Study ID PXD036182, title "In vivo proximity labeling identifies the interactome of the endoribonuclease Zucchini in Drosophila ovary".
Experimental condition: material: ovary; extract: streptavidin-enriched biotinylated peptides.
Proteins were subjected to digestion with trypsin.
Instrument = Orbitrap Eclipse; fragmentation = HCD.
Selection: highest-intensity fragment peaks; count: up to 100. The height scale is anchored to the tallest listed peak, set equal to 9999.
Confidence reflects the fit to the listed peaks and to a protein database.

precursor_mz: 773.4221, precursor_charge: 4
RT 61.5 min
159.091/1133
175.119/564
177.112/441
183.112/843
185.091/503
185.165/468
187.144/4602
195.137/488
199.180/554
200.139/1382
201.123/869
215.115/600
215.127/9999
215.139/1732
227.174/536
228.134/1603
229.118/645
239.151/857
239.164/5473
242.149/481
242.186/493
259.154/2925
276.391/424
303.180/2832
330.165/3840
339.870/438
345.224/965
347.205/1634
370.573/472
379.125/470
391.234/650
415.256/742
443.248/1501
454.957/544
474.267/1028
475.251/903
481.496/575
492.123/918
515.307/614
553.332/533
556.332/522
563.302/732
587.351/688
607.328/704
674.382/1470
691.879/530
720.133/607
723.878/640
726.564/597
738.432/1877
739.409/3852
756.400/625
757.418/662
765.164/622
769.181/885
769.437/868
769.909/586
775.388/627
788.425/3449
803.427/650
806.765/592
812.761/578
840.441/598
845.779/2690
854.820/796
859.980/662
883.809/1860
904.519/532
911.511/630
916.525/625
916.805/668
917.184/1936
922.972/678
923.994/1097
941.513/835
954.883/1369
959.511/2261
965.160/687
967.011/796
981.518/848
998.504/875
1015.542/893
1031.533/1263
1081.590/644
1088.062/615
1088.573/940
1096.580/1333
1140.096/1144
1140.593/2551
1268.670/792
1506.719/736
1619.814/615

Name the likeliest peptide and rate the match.
TLDLIGAKSYFYFSRVAELKNSLEGIR (confidence 99%)

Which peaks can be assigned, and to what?
175.119 y1
345.224 y3
474.267 y4
587.351 y5
674.382 y6
788.425 y7
916.525 y8
515.307 y9++
859.980 y15++
941.513 y16++
1096.580 y18++
1140.096 y19++
845.779 y22+++
959.511 y25+++
215.139 b2
330.165 b3
443.248 b4
556.332 b5
967.011 b17++
1031.533 b18++
922.972 b16-NH3++
187.144 a2
415.256 a4
242.149 int IGA
1140.593 y19++ iso1

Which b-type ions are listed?
b2, b3, b4, b5, b17 and b18.

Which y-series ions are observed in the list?
y1, y3, y4, y5, y6, y7, y8, y9, y15, y16, y18, y19, y22 and y25.

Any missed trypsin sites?
The count is 3, after K8, R15 and K20.